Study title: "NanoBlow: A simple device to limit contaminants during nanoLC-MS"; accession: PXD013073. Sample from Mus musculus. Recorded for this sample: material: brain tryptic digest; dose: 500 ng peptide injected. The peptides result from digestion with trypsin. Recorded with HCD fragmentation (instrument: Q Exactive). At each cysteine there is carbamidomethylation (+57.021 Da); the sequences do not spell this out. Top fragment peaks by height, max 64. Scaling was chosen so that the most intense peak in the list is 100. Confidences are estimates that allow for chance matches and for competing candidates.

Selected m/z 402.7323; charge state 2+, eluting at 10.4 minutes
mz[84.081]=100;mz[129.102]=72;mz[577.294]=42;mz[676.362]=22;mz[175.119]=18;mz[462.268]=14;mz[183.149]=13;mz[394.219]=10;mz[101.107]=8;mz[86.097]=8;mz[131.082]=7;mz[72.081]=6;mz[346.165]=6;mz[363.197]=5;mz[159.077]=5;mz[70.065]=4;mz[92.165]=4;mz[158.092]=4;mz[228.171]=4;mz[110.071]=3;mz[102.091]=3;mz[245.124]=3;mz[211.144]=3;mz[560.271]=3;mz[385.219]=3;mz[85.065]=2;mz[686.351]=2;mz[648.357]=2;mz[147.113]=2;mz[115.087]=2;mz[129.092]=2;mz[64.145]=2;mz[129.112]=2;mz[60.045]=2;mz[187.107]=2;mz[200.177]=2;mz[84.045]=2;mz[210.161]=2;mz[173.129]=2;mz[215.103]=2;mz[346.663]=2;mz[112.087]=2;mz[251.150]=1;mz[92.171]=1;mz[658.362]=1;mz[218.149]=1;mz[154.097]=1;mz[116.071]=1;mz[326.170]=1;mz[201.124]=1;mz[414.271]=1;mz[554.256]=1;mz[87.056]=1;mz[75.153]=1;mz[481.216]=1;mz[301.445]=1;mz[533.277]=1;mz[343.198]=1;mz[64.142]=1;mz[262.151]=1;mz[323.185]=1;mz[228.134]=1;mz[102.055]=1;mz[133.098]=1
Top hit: KVDVTSR, almost certain
Elemental formula: C33H61N11O12 | Monoisotopic mass: 803.4501 Da | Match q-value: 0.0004 | Source protein: Endophilin-A1 (Sh3gl2, Q62420) | Protein positions: 39-45 | Observed mass: 803.450 Da | Order not shown by the fragments: none
Fragment annotation: 175.119 y1; 262.151 y2; 363.197 y3; 462.268 y4; 577.294 y5; 676.362 y6; 228.171 b2; 343.198 b3; 158.092 y1-NH3; 245.124 y2-NH3; 560.271 y5-NH3; 210.161 b2-H2O; 211.144 b2-NH3; 326.170 b3-NH3; 101.107 a1; 200.177 a2; 394.219 prec-NH3²⁺; 60.045 S immonium; 72.081 V immonium; 84.081 K-NH3 immonium; 112.087 R-NH3 immonium; 129.112 R immonium